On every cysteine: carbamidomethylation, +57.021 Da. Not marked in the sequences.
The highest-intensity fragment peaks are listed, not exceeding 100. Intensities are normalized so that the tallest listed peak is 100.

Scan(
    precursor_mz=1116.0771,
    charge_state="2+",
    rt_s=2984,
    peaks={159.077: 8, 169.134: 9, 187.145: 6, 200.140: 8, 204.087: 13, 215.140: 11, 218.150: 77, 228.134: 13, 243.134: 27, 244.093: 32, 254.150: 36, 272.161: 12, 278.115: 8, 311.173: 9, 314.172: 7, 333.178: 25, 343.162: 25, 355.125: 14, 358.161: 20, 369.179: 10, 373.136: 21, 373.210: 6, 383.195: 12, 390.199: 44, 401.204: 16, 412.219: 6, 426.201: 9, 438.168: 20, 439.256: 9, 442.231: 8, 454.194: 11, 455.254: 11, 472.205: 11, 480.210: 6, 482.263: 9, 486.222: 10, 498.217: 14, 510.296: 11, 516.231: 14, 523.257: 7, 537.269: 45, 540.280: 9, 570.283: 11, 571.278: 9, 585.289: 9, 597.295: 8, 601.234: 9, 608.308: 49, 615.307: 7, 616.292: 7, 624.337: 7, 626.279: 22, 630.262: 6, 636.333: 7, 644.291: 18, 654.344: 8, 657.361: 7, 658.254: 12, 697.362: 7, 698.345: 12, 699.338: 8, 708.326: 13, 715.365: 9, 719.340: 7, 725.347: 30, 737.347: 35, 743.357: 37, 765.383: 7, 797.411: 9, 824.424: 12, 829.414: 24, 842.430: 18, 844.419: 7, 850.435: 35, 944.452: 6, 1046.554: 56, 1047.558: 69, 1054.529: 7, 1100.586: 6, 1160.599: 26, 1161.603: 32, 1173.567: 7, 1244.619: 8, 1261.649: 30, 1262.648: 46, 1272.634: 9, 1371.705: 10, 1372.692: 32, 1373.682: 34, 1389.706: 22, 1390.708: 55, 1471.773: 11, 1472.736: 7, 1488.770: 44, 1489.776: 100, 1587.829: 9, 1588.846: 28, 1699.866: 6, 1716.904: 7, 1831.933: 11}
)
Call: GTLEDQVVQTNPVLEAFGN(deam)AK, 99%
Modifications: deamidation on N19 | Formula: C97H155N25O35 | Monoisotopic mass: 2230.1117 Da | Precursor mass error: +12.5 ppm | Cleavages seen: 17 of 20 | Neutral mass: 2230.140 Da | Order not shown by the fragments: G1-T2, P12-V13, A20-K21
Matched peaks: 159.077 is b2, 187.145 is internal-TL-28, 200.140 is y2-18, 215.140 is internal-TL, 218.150 is y2, 228.134 is internal-QV, 243.134 is internal-LE, 244.093 is internal-DQ, 254.150 is b3-18, 272.161 is b3, 311.173 is internal-NPV, 314.172 is internal-LEA, 333.178 is y3, 343.162 is internal-DQV, 355.125 is internal-EDQ-18, 358.161 is internal-LED, 373.136 is internal-EDQ, 373.210 is a4, 383.195 is b4-18, 390.199 is y4, 401.204 is b4, 412.219 is internal-TNPV, 439.256 is internal-PVLE, 442.231 is internal-DQVV, 472.205 is internal-EDQV, 486.222 is internal-LEDQ, 498.217 is b5-18, 510.296 is internal-PVLEA, 516.231 is b5, 537.269 is y5, 608.308 is y6, 616.292 is a6, 626.279 is b6-18, 644.291 is b6, 657.361 is internal-PVLEAF, 715.365 is a7, 719.340 is y7-18, 725.347 is b7-18, 737.347 is y7, 743.357 is b7, 824.424 is b8-18, 842.430 is b8, 850.435 is y8, 1046.554 is y10, 1047.558 is y10 M+1, 1160.599 is y11, 1161.603 is y11 M+1, 1244.619 is y12-17, 1261.649 is y12, 1262.648 is y12 M+1, 1371.705 is y13-18, 1389.706 is y13, 1488.770 is y14, 1587.829 is y15

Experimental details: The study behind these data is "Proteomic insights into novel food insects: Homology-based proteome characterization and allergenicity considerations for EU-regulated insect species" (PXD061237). The sample: material: dried whole insect powder. Digest: trypsin. The data come from Q Exactive HF.